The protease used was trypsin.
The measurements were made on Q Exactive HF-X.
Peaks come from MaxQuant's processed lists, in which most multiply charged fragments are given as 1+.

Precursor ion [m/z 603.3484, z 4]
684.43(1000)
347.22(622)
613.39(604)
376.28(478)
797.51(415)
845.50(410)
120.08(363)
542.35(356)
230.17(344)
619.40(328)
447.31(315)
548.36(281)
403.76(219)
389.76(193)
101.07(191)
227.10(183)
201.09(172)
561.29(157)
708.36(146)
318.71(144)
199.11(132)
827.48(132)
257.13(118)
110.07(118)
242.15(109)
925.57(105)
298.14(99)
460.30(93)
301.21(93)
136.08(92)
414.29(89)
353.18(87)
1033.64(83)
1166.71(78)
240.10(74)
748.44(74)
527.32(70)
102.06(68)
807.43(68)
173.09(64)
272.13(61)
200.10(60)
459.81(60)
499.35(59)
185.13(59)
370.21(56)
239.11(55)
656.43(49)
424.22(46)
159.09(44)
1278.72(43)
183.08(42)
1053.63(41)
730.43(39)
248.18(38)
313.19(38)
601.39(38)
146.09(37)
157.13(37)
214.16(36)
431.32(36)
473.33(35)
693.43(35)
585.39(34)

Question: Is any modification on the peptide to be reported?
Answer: Yes, the peptide carries a TMT 6/10/11-plex tag on the N-terminus and a TMT 6/10/11-plex tag on K19.

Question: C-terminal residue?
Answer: Lysine (K).

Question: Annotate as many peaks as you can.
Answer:
376.28,y(1)+ +K[TMT6plex]
447.31,y(2)+ +A
548.36,y(3)+ +T
619.40,y(4)+ +A
748.44,y(5)+ +E
845.50,y(6)+ +P
301.21,b(1)+ +[TMT6plex]-A
414.29,b(2)+ +L
542.35,b(3)+ +Q
613.39,b(4)+ +A
684.43,b(5)+ +A
797.51,b(6)+ +I
925.57,b(7)+ +Q
1053.63,b(8)+ +Q
1166.71,b(9)+ +L
601.39,y(4)-H2O+
730.43,y(5)-H2O+
827.48,y(6)-H2O+
585.39,a(4)+
656.43,a(5)+
157.13,int(AI-CO)
173.09,int(AT)
183.08,int(AE-H2O)
185.13,int(AI)
199.11,int(PE-CO)
200.10,int(QA)
201.09,int(AE)
214.16,int(LQ-CO)
227.10,int(PE)
242.15,int(LQ)
257.13,int(QQ)
272.13,int(AEA)
298.14,int(PEA)
313.19,int(LQA)
370.21,int(IQQ)
101.07,imm(Q)
102.06,imm(E)
230.17,cleaved tag

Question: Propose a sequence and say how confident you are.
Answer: [TMT6plex]-ALQAAIQQLAEAQPEATAK[TMT6plex] [0.99]